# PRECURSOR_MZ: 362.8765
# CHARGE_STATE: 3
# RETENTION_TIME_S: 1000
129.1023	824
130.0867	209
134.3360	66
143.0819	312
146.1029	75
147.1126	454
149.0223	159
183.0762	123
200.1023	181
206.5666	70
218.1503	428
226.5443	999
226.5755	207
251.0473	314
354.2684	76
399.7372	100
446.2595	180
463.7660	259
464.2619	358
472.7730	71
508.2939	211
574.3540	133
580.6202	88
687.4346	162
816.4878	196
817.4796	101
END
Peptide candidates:
- AAQELKVEAK	99%
Molecular formula: C47H83N13O16; Calculated mass: 1085.6081 Da; Precursor mass error: -0.4 ppm; Bonds covered: 8 of 9; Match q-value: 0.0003; Measured neutral mass: 1085.608 Da
Marked peaks: 129.1023: y1-H2O, 147.1126: y1, 218.1503: y2, 464.2619: y8-NH3²⁺, 143.0819: b2, 463.7660: y8-H2O²⁺, 508.2939: y9²⁺, 130.0867: y1-NH3, 816.4878: y7, 200.1023: internal-AQ, 446.2595: y4, 687.4346: y6, 574.3540: y5, 399.7372: y7-H2O²⁺, 472.7730: y8²⁺

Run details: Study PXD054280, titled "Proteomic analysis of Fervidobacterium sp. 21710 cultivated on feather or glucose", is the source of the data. Proteins extracted by bead-beating, short SDS-PAGE migration, single band excised, cysteines alkylated, trypsin digestion; peptides analysed on Orbitrap Exploris 480 in data-dependent mode; spectral counting. Conditions of this sample: organism: Fervidobacterium sp; strain: DSM 21710; genome: CP126500. Protease: trypsin. Run on Orbitrap Exploris 480.